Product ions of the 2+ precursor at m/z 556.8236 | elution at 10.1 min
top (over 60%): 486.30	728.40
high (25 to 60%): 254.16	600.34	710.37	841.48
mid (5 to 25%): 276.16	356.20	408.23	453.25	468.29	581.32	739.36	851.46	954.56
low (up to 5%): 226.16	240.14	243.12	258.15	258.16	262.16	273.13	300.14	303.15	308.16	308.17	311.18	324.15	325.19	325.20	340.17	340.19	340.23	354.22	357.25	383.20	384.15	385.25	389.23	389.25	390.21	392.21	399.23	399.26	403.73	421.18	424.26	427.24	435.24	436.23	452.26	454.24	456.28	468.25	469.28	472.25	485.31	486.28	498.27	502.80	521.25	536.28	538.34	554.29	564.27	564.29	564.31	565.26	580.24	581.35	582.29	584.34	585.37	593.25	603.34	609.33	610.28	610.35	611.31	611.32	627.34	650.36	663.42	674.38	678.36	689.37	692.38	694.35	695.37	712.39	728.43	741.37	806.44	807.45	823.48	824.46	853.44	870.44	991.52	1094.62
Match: GTLIQNPLEK - very high
Modified residues: none
Formula: C49H85N13O16
Precursor error: +8.0 ppm
Explained intensity: 63%
Backbone bonds with an ion: 6 of 9
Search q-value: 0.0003
Observed mass: 1111.633 Da
Peaks accounted for: 389.23 y3, 486.30 y4, 600.34 y5, 728.40 y6, 841.48 y7, 954.56 y8, 385.25 b4, 627.34 b6, 258.15 y2-H2O, 468.29 y4-H2O, 710.37 y6-H2O, 823.48 y7-H2O, 824.46 y7-NH3, 609.33 b6-H2O, 357.25 a4, 453.25 internal IQNP, 456.28 internal TLIQ

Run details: Protease: trypsin.